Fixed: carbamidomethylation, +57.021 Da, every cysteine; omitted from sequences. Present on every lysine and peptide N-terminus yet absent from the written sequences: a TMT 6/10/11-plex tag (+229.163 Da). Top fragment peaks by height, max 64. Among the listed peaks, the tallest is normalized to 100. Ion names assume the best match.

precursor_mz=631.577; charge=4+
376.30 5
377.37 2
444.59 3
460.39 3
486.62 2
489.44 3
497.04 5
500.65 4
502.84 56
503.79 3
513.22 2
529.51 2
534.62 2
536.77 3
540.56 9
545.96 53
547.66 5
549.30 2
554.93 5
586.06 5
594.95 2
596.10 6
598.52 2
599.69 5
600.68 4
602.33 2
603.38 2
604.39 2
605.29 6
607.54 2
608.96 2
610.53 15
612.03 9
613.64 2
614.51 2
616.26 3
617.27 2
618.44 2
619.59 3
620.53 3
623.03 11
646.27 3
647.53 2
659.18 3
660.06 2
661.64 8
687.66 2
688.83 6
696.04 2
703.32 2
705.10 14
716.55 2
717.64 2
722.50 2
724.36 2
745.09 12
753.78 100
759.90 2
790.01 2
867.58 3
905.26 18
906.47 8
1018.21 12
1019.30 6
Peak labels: 376.30 (y1), 513.22 (y2), 612.03 (y8++), 661.64 (y9++), 705.10 (y10++), 753.78 (y11++), 502.84 (y11+++), 540.56 (y12+++), 646.27 (b3), 703.32 (b4), 905.26 (b6), 1018.21 (b7), 745.09 (y11-NH3++), 1019.30 (b7 isotope)
Likeliest peptide: TEWGSDLPSVESHLENHK [99%]
Matched intensity: 54%
Cleavages seen: 9 of 17
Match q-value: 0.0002

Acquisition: The sample is from Homo sapiens. Sample conditions: run type: fraction series; material: hiPSC-derived pancreatic endocrine cells and adult pancreatic islets (mixed in TMT pool); extract: basic pH reversed-phase peptide fraction. Digest: trypsin. MS instrument: Orbitrap Fusion | fragmentation: CID. Fragments were measured at unit resolution, so match them within 0.5 m/z.